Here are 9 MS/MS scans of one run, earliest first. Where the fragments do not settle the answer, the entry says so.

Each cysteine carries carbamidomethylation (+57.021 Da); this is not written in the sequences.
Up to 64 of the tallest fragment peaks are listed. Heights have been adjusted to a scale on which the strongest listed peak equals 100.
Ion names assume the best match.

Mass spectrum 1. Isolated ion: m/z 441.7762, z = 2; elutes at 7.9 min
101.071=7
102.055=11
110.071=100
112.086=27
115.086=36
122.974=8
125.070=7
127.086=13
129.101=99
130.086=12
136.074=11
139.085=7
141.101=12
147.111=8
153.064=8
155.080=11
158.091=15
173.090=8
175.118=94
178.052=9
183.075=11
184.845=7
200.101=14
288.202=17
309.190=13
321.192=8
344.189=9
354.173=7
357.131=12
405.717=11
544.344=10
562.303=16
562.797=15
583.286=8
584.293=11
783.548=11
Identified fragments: no ion series assigned
Leading candidate: none found

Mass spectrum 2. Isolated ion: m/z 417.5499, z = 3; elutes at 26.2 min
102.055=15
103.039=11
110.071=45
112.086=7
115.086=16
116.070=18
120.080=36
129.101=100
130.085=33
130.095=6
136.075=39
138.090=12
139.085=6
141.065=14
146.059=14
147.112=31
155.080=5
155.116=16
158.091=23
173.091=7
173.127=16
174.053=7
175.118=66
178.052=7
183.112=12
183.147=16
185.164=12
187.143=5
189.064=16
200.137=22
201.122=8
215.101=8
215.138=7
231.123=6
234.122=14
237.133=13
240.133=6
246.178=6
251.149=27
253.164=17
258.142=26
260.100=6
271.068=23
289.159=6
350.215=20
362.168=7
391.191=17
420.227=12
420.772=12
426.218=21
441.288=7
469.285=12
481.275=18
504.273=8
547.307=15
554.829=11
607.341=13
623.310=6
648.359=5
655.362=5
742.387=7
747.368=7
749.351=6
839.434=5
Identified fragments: no ion series assigned
Leading candidate: not identified

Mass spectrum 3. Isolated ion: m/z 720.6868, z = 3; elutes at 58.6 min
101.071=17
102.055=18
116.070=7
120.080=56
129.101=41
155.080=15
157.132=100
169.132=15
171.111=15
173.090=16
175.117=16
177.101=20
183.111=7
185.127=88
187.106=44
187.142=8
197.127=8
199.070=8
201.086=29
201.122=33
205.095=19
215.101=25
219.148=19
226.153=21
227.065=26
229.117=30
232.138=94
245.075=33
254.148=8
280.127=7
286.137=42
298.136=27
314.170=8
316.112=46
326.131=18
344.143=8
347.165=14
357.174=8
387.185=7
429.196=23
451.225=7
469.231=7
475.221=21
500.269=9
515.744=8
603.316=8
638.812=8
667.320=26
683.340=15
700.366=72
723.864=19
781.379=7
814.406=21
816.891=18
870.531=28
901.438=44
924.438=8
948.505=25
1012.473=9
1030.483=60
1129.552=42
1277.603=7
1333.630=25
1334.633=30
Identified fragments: 175.117 is y(1), 232.138 is y(2), 347.165 is y(3), 475.221 is y(4), 603.316 is y(5), 700.366 is y(6), 814.406 is y(7), 901.438 is y(8), 451.225 is y(8)++, 1030.483 is y(9), 515.744 is y(9)++, 1129.552 is y(10), 638.812 is y(11)++, 1333.630 is y(12), 667.320 is y(12)++, 723.864 is y(13)++, 781.379 is y(14)++, 816.891 is y(15)++, 185.127 is b(2), 314.170 is b(3), 429.196 is b(4), 683.340 is y(6)-NH3, 1012.473 is y(9)-H2O, 157.132 is a(2), 171.111 is int. VA, 173.090 is int. AE-CO, 177.101 is int. GF-CO, 187.106 is int. DV-CO, 201.086 is int. AE, 201.122 is int. DL-CO, 205.095 is int. GF, 215.101 is int. DV, 226.153 is int. PK, 227.065 is int. ED-H2O, 229.117 is int. DL, 245.075 is int. ED, 286.137 is int. DVA, 316.112 is int. AED, 326.131 is int. EDV-H2O, 344.143 is int. EDV, 357.174 is int. ADLG, 101.071 is Q immonium, 102.055 is E immonium, 120.080 is F immonium, 1334.633 is y(12) iso1
Leading candidate: LAEDVADLGFVESNPKQDGR
Confidence in the match: 99%
Lower-ranked matches: none found
Formula: C92H146N26O34; Precursor mass error: -5.0 ppm; Matched intensity: 83%; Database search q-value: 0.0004

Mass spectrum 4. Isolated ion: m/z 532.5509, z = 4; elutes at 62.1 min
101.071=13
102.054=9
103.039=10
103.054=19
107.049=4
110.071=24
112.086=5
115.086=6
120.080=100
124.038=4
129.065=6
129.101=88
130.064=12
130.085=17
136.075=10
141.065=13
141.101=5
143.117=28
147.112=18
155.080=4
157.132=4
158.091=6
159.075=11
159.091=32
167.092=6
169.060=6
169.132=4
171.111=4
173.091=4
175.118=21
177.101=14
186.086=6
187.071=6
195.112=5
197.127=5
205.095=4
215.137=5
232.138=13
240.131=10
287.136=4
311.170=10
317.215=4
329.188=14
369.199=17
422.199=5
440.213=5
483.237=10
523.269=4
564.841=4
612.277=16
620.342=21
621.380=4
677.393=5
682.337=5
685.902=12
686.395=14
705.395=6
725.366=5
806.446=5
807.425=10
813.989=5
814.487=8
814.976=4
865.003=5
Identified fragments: 175.118 is y(1), 232.138 is y(2), 564.841 is y(11)++, 621.380 is y(12)++, 685.902 is y(13)++, 171.111 is b(2), 158.091 is y(1)-NH3, 677.393 is y(13)-NH3++, 143.117 is a(2), 102.054 is E immonium, 112.086 is R-NH3 immonium
Leading candidate: VADNTGAKEILTIRVLGGSGR
Confidence in the match: 90%
Lower-ranked matches: none found
Formula: C90H159N29O30; Precursor mass error: -2.9 ppm; Matched intensity: 15%; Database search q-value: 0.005
Looks chimeric with: EAKEELFNLRFQAATGQLENHGR (5+), giving 369.199 is y(3), 483.237 is y(4), 612.277 is y(5), 725.366 is y(6)

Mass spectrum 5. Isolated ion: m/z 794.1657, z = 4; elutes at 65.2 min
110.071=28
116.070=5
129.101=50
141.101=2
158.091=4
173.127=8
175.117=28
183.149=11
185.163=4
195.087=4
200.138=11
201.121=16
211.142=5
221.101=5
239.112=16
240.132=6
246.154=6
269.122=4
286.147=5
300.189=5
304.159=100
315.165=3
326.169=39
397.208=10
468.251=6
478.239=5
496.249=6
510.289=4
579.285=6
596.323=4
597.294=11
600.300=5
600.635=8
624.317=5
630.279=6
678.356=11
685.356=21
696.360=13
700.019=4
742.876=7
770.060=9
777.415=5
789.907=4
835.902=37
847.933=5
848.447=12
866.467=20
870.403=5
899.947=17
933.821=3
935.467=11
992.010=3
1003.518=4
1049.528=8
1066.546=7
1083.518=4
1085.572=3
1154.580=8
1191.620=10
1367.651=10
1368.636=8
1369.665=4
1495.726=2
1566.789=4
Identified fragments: 175.117 is y(1), 304.159 is y(2), 630.279 is y(5), 685.356 is y(12)++, 742.876 is y(13)++, 835.902 is y(15)++, 899.947 is y(16)++, 600.300 is y(16)+++, 935.467 is y(17)++, 992.010 is y(18)++, 1049.528 is y(19)++, 700.019 is y(19)+++, 1154.580 is y(21)++, 770.060 is y(21)+++, 496.249 is b(5), 597.294 is b(6), 696.360 is b(7), 866.467 is b(9), 1191.620 is b(12), 596.323 is b(12)++, 158.091 is y(1)-NH3, 286.147 is y(2)-H2O, 870.403 is y(7)-NH3, 1083.518 is y(9)-NH3, 240.132 is b(3)-H2O, 478.239 is b(5)-H2O, 579.285 is b(6)-H2O, 678.356 is b(7)-H2O, 777.415 is b(8)-H2O, 848.447 is b(9)-H2O, 1085.572 is b(22)-H2O++, 468.251 is a(5), 789.907 is parent-NH3++++, 173.127 is int. SL-CO, 183.149 is int. PI-CO, 200.138 is int. AK, 201.121 is int. SL, 211.142 is int. PI, 221.101 is int. TH-H2O, 239.112 is int. TH, 300.189 is int. TVV, 315.165 is int. KGE, 326.169 is int. PID, 397.208 is int. APID, 510.289 is int. PIDIA, 110.071 is H immonium, 600.635 is y(16)+++ iso1
Leading candidate: GSLTHTVVAPIDIAKGEDGVLNVTRPNDER
Confidence in the match: 90%
Lower-ranked matches: none found
Formula: C135H225N41O47; Precursor mass error: -4.4 ppm; Matched intensity: 82%; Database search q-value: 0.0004

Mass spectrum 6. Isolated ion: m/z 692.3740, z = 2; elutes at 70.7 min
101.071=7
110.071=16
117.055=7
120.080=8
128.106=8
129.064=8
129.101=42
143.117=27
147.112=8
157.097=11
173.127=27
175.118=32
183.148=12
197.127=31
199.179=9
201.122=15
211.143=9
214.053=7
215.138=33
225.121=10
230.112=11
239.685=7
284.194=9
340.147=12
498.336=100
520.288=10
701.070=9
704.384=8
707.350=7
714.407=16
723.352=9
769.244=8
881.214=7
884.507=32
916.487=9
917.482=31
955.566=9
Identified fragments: 175.118 is y(1), 498.336 is y(4), 714.407 is y(6), 884.507 is y(8), 955.566 is y(9), 225.121 is b(2)-H2O, 340.147 is b(3)-H2O, 215.138 is a(2)
Leading candidate: ELDAAGITDPLLR
Confidence in the match: 90%
Lower-ranked matches: none found
Formula: C60H102N16O21; Precursor mass error: -5.1 ppm; Matched intensity: 39%; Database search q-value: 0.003

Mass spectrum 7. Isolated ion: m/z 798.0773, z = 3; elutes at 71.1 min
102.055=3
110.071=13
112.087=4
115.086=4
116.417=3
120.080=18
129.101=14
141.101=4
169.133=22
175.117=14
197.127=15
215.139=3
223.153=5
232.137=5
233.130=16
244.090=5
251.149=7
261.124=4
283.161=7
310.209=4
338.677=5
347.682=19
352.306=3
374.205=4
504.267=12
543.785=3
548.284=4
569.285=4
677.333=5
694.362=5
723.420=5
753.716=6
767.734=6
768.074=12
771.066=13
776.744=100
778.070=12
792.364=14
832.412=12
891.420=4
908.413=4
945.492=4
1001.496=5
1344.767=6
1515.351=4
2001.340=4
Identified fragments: 175.117 is y(1), 283.161 is y(4)++, 694.362 is y(5), 347.682 is y(5)++, 504.267 is y(8)++, 832.412 is y(14)++, 261.124 is b(2), 374.205 is b(3), 548.284 is y(4)-NH3, 677.333 is y(5)-NH3, 338.677 is y(5)-H2O++, 792.364 is y(6)-NH3, 891.420 is y(7)-NH3, 1001.496 is y(17)-NH3++, 197.127 is b(2)-CH4SO, 310.209 is b(3)-CH4SO, 233.130 is a(2), 776.744 is parent-CH4SO+++, 102.055 is E immonium, 112.087 is R-NH3 immonium, 120.080 is F immonium
Leading candidate: M(ox)LIAQRPSLTEEVVDEFRSR
Confidence in the match: 90%
Lower-ranked matches: none found
Formula: C102H170N30O34S; Precursor mass error: -4.8 ppm; Matched intensity: 61%; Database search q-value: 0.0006

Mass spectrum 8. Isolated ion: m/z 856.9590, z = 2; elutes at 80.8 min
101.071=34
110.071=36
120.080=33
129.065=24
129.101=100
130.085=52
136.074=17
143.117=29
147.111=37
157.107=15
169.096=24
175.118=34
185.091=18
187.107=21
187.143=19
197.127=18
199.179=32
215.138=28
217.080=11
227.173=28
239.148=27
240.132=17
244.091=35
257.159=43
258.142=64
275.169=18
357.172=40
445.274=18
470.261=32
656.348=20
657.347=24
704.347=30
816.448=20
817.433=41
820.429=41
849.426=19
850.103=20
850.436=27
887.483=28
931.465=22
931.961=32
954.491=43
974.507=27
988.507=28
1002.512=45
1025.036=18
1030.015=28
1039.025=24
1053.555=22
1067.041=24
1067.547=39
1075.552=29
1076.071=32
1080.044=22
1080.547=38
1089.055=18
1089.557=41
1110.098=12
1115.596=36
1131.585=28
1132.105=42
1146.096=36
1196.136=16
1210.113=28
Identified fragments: 175.118 is y(1), 887.483 is y(7), 1002.512 is y(8), 357.172 is b(4), 470.261 is b(5), 157.107 is y(1)-H2O, 101.071 is Q immonium
Leading candidate: DALGLLKDREQVAER
Confidence in the match: 55%
Lower-ranked matches: GISAFHRNTGPLMRR 5%

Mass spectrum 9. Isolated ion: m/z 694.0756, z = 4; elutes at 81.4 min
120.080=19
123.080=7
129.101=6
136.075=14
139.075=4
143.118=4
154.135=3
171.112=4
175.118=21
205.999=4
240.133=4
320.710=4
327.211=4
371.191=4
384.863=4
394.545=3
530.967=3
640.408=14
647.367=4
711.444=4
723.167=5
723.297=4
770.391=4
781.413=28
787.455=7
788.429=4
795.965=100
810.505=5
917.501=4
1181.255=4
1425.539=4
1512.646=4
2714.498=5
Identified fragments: no ion series assigned
Leading candidate: no reliable match

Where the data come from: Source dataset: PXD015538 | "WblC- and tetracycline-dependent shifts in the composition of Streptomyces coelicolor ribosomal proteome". The sample derives from Streptomyces coelicolor A3(2). YEME cultures treated with 0.25 µg/ml tetracycline for 2 h; 70S ribosomes purified by sucrose gradient, urea denatured, reduced, alkylated, trypsin digested, C18 cleaned; nanoLC C18 100 min gradient, Q Exactive HCD, label-free quantification in MaxQuant. Conditions of this sample: strain: A3(2); material: 70S ribosome fraction; genotype: wblC deletion mutant; treatment: tetracycline; dose: 0.25 µg/ml; time: 2 h. For digestion, trypsin was used. The fragmentation method was HCD, and the measurements were made on Q Exactive.